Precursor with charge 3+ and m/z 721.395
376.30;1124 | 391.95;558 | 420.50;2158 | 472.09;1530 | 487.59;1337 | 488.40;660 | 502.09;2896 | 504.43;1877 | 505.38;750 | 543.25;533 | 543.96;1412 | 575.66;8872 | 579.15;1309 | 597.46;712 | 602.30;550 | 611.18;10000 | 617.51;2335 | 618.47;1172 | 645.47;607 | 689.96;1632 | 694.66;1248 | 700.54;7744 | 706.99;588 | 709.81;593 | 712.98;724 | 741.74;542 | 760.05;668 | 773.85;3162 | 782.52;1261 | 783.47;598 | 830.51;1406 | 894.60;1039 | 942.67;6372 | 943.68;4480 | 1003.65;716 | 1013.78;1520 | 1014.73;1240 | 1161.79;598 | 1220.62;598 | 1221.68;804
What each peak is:
- y1, 376.30
- y2, 504.43
- y3, 617.51
- y6, 942.67
- y6++, 472.09
- y7, 1013.78
- b5, 645.47
- b6, 782.52
- b6++, 391.95
- b7++, 420.50
- b8++, 502.09
- b9++, 575.66
- b10, 1220.62
- b10++, 611.18
- b13++, 773.85
- y2 isotope, 505.38
- y3 isotope, 618.47
- b6 isotope, 783.47
- y6 isotope, 943.68
- y7 isotope, 1014.73
Plausible peptides:
  [+229.1629]-ASVGTHGYM[+15.9949]APEVLQK[+229.1629] (confidence 0.99)
Modifications: a TMT 6/10/11-plex tag on the N-terminus, oxidation on M9 and a TMT 6/10/11-plex tag on K16 | Elemental formula: C90[13C]8H158N22[15N]2O28S | Share of listed intensity explained: 68% | Bond coverage: 9 of 15 | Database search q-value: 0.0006 | Observed mass: 2161.163 Da | Specificity: one end was not made by the enzyme

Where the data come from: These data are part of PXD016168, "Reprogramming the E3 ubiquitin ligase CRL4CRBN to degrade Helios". Derived from Homo sapiens. Sample details: run type: fraction series; strain: Jurkat; material: cells; health: T-cell acute lymphoblastic leukemia cell line; time: 4 hours; tmt channels: vehicle (DMSO) x3, ALV1 1 µM, ALV2 1 µM; fraction: 19. Enzyme used for proteolysis: trypsin. Fragmentation was carried out by CID, with Orbitrap Fusion Lumos as the instrument. The fragment scans are low resolution (about ±0.5 m/z).